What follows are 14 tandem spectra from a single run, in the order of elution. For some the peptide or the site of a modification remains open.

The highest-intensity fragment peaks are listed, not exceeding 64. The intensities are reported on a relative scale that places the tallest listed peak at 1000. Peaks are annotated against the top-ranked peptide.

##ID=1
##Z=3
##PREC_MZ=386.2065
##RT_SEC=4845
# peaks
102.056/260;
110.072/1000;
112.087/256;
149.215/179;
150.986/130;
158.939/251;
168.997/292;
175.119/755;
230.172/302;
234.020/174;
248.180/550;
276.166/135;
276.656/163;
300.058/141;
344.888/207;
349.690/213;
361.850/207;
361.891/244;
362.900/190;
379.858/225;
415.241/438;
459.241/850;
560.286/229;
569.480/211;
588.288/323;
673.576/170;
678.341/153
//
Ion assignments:
mz,ion
175.119,y1
349.690,y5^2
459.241,b2
588.288,b3
415.241,y3-NH3
276.166,y4-H2O^2
276.656,y4-NH3^2
560.286,a3
102.056,immonium E
110.072,immonium H
112.087,immonium R-NH3
230.172,whole tag
Proposed peptide: (tmt)-NDEHTRR - less likely, 30%

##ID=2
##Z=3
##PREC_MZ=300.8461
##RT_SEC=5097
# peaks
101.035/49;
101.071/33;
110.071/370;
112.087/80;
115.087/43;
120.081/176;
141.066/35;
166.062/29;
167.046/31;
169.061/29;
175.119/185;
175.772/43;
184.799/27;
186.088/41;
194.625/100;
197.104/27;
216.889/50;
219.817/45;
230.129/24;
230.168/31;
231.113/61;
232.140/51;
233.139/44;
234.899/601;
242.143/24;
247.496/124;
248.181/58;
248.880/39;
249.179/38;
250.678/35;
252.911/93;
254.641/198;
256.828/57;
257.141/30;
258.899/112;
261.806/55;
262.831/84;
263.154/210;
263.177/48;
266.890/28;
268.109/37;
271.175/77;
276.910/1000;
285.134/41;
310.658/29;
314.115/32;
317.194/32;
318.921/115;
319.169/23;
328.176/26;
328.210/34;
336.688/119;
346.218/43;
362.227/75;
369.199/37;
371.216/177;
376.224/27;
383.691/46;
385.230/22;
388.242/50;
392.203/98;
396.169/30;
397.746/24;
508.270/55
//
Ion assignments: nothing assigned
Proposed peptide: no confident match

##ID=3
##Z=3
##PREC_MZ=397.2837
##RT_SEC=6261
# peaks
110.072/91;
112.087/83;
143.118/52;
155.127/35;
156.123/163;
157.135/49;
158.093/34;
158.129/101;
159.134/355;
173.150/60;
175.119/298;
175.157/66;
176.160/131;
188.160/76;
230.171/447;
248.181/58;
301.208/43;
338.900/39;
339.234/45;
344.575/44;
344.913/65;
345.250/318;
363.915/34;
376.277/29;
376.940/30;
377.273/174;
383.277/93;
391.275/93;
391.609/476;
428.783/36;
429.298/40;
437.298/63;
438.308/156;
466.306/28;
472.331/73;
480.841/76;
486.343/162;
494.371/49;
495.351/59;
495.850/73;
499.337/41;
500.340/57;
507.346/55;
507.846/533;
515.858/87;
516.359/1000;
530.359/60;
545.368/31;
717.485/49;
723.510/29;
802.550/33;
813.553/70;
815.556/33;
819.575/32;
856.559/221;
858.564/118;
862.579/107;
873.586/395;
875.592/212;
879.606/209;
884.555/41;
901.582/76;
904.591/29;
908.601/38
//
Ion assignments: nothing assigned
Proposed peptide: unidentified

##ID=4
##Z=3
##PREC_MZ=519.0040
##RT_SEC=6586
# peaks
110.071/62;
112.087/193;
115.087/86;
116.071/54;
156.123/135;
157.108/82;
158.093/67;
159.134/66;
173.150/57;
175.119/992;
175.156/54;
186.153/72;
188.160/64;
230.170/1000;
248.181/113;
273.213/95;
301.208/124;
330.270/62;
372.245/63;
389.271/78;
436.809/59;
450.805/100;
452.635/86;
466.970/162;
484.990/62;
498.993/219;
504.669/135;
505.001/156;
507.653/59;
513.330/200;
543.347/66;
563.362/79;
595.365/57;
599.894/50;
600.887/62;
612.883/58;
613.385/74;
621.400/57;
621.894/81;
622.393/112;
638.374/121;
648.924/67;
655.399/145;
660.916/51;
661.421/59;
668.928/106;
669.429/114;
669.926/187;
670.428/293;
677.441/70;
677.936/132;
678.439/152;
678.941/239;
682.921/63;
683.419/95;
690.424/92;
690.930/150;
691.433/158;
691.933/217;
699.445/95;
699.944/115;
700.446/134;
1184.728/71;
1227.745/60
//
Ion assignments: nothing assigned
Proposed peptide: no confident match

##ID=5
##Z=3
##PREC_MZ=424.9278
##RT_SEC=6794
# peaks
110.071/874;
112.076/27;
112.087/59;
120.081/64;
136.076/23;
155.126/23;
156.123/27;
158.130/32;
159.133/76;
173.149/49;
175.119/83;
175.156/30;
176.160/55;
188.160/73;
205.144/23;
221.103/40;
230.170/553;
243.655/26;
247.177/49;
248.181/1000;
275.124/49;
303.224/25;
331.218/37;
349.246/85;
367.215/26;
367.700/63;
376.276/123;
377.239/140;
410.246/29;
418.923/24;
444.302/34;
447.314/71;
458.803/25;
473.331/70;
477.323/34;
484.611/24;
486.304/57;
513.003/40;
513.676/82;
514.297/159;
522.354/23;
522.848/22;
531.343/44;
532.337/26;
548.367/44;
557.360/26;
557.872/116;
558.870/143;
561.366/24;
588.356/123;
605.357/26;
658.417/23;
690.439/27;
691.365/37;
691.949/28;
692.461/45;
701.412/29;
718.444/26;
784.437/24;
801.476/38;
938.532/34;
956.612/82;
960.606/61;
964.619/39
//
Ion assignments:
mz,ion
376.276,y1
447.314,y2
548.367,y3
331.218,b1
444.302,b2
588.356,b4
303.224,a1
418.923,parent-H2O^3
110.071,immonium H
230.170,whole tag
Proposed peptide: (tmt)-TLSGHTAK(tmt) - highly likely, 95%

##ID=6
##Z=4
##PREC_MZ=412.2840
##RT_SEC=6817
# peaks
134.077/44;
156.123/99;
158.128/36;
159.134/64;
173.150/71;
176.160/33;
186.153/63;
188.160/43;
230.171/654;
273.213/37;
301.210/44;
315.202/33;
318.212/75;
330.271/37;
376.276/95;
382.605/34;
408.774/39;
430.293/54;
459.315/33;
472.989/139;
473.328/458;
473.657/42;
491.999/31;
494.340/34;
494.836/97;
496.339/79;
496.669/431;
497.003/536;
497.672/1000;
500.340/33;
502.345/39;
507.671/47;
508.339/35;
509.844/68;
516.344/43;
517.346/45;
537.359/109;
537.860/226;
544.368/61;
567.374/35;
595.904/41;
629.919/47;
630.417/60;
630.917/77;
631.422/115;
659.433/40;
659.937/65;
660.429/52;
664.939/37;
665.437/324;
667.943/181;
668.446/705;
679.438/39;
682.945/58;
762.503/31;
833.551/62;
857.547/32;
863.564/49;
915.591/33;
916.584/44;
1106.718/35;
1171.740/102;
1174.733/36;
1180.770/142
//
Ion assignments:
mz,ion
376.276,y1
473.328,y2
459.315,y4^2
494.836,y5^2
301.210,b1
408.774,b4^2
273.213,a1
230.171,whole tag
Proposed peptide: (tmt)-AK(tmt)ASK(tmt)PK(tmt) - highly likely, 90%

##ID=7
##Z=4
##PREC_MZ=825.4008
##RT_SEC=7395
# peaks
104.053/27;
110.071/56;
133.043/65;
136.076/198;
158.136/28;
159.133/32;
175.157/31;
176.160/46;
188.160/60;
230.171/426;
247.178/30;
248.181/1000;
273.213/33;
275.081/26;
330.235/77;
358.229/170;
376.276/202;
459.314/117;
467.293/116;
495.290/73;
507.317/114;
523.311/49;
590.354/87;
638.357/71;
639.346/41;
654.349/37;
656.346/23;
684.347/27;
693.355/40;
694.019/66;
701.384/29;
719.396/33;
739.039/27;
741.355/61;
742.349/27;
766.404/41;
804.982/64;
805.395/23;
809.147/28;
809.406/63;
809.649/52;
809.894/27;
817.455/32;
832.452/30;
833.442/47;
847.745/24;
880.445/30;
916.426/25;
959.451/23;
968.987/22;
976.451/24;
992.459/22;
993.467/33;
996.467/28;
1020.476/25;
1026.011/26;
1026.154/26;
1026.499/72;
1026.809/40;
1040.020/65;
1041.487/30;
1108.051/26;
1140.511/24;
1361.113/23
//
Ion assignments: nothing assigned
Proposed peptide: unknown

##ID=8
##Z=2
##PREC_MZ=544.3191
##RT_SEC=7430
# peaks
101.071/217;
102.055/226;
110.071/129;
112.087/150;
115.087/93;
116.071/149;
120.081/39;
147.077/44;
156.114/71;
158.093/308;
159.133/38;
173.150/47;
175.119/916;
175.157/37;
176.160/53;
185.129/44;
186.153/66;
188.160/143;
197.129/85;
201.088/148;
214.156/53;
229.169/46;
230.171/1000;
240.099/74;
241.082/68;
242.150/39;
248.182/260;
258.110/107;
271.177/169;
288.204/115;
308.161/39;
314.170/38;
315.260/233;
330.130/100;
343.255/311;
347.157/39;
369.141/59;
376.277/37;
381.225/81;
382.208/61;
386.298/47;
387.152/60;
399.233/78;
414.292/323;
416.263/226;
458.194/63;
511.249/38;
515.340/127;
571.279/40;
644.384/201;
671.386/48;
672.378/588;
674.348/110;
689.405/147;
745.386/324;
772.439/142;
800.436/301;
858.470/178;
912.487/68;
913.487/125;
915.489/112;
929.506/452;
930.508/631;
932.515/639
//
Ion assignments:
mz,ion
175.119,y1
288.204,y2
416.263,y3
674.348,y5
745.386,y6
343.255,b1
414.292,b2
672.378,b4
800.436,b5
158.093,y1-NH3
271.177,y2-NH3
399.233,y3-NH3
315.260,a1
386.298,a2
515.340,a3
644.384,a4
772.439,a5
330.130,internal AEE
369.141,internal EEQ-H2O
387.152,internal EEQ
101.071,immonium Q
102.055,immonium E
112.087,immonium R-NH3
230.171,whole tag
Proposed peptide: (tmt)-LAEEQLR - more likely than not, 65%

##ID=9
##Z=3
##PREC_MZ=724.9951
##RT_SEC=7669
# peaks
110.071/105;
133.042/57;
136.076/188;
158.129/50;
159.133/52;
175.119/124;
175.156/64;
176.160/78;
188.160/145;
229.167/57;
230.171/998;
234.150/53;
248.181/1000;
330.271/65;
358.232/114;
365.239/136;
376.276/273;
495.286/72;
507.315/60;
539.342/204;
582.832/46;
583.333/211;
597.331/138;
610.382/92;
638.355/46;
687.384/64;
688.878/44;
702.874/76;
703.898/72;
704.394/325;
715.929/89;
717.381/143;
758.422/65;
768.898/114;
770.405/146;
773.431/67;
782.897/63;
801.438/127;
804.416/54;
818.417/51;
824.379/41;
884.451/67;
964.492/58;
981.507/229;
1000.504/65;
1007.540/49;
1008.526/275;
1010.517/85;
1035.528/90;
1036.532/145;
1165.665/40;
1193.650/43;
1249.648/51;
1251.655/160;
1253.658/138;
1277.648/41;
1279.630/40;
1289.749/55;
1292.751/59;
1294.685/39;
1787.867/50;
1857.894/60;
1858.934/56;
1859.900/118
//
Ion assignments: nothing assigned
Proposed peptide: unknown

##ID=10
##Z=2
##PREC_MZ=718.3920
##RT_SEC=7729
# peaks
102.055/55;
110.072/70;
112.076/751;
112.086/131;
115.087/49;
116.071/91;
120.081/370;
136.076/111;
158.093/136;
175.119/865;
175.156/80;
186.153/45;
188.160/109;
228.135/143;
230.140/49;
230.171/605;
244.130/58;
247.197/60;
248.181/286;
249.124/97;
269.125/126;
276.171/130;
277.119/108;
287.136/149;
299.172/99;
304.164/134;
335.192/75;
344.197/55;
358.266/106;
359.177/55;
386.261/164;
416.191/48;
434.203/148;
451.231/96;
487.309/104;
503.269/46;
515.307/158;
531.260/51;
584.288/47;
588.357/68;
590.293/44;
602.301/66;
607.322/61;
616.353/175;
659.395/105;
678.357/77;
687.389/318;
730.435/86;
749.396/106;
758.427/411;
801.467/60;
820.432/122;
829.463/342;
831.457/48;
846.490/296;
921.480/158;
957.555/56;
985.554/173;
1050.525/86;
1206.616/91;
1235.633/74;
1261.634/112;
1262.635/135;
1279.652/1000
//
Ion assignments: nothing assigned
Proposed peptide: unidentified

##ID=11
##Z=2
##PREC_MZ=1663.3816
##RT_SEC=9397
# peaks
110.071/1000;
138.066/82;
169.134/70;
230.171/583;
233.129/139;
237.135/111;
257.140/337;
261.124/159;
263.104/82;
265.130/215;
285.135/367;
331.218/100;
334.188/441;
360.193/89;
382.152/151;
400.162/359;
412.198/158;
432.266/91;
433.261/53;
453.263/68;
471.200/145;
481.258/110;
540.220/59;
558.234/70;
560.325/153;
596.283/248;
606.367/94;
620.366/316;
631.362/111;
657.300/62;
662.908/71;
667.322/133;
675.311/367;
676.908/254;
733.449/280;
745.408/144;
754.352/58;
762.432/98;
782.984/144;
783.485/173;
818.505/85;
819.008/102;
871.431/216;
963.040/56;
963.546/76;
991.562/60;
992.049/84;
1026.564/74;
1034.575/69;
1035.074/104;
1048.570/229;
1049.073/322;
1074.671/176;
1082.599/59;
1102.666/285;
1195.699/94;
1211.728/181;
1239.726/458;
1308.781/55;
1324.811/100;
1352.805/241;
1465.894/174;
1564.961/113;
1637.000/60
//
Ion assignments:
mz,ion
675.311,y6
871.431,y8
331.218,b1
432.266,b2
560.325,b3
631.362,b4
745.408,b5
1102.666,b6
1239.726,b7
1352.805,b8
1465.894,b9
1564.961,b10
963.040,b13^2
1048.570,b15^2
657.300,y6-H2O
1074.671,a6
1211.728,a7
1324.811,a8
334.188,internal PVH
360.193,internal PYV
400.162,internal HFD
471.200,internal HFDA
481.258,internal PVHF
596.283,internal PVHFD
667.322,internal PVHFDA
110.071,immonium H
230.171,whole tag
963.546,b13^2+i
1049.073,b15^2+i
Proposed peptide: (tmt)-TTQANK(tmt)HIIVAC(cam)EGNPYVPVHFDASV - almost certain, 99%

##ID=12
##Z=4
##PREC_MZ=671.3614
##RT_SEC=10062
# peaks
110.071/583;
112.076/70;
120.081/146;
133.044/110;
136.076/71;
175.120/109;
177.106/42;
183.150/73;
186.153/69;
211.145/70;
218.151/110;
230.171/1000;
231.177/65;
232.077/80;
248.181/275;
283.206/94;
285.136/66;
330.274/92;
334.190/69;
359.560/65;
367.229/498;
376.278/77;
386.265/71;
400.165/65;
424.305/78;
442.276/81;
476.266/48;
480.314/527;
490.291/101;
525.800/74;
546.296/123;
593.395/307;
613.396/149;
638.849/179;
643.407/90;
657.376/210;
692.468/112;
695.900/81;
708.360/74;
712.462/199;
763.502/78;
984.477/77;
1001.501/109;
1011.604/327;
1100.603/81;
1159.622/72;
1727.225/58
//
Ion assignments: nothing assigned
Proposed peptide: no reliable match

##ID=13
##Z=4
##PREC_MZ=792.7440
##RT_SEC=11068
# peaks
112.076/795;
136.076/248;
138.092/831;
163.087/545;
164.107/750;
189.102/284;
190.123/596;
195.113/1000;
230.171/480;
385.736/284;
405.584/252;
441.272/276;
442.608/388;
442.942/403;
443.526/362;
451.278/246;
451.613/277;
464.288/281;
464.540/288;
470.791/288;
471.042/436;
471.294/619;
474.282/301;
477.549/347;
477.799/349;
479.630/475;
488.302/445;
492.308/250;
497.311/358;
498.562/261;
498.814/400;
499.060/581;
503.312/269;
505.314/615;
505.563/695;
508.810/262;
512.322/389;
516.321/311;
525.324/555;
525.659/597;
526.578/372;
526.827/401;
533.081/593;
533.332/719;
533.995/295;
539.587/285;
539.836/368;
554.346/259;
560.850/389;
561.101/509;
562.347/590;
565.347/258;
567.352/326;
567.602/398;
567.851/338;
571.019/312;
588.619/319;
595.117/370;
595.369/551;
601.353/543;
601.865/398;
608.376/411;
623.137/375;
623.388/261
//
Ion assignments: nothing assigned
Proposed peptide: no reliable match

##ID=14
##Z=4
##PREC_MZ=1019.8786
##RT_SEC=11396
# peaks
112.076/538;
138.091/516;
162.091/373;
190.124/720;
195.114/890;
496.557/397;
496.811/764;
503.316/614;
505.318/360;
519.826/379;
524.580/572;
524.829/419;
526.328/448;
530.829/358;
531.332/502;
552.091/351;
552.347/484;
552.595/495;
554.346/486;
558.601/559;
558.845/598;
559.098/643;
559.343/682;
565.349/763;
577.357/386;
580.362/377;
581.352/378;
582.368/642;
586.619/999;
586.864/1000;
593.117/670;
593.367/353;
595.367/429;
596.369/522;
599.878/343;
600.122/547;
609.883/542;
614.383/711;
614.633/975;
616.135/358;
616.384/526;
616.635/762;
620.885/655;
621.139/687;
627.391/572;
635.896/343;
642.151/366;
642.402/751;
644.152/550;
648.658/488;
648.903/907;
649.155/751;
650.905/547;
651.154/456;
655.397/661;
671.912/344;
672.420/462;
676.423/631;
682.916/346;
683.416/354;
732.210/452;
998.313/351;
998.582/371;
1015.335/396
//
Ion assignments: nothing assigned
Proposed peptide: unknown

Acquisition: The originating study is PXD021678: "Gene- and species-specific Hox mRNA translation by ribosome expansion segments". Taxonomy: Mus musculus. Sample details: strain: C3H/10T1/2; material: cell lysate; extract: 4xS1m aptamer RNA pulldown, RNase A eluate. Protein digestion was performed with trypsin. Mass spectrometer: LTQ Orbitrap Elite. Fragmentation method: HCD.